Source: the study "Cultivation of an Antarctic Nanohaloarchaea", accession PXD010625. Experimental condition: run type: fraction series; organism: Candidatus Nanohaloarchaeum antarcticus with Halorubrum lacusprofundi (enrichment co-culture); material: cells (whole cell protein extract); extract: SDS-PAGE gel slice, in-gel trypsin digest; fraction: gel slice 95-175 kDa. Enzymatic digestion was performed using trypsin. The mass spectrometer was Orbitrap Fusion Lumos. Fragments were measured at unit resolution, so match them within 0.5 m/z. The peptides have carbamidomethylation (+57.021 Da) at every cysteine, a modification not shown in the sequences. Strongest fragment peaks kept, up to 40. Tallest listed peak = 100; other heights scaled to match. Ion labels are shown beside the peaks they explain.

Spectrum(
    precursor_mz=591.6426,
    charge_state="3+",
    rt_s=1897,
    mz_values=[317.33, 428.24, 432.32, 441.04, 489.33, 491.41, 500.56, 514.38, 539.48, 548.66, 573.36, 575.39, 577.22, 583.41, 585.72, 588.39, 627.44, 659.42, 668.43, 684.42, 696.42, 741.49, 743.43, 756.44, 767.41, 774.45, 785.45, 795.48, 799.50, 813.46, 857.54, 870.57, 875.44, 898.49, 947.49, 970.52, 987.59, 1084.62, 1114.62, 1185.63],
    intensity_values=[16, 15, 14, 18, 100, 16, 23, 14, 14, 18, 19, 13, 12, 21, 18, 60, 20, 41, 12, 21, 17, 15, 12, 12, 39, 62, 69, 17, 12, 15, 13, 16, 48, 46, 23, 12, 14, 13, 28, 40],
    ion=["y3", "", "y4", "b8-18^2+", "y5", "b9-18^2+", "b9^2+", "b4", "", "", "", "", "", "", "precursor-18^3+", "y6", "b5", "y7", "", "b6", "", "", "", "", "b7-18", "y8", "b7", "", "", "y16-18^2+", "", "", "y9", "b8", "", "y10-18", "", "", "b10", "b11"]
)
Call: ERVEIGTLTDAVGDAAR
Estimated confidence: near certain
PTMs: none | Elemental formula: C73H125N23O28 | Mass error: -0.3 ppm | Matched intensity: 71% | Backbone bonds with an ion: 11 of 16 | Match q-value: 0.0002 | Observed mass: 1771.906 Da | Order not fixed by the main ion series: E1-E4, A15-R17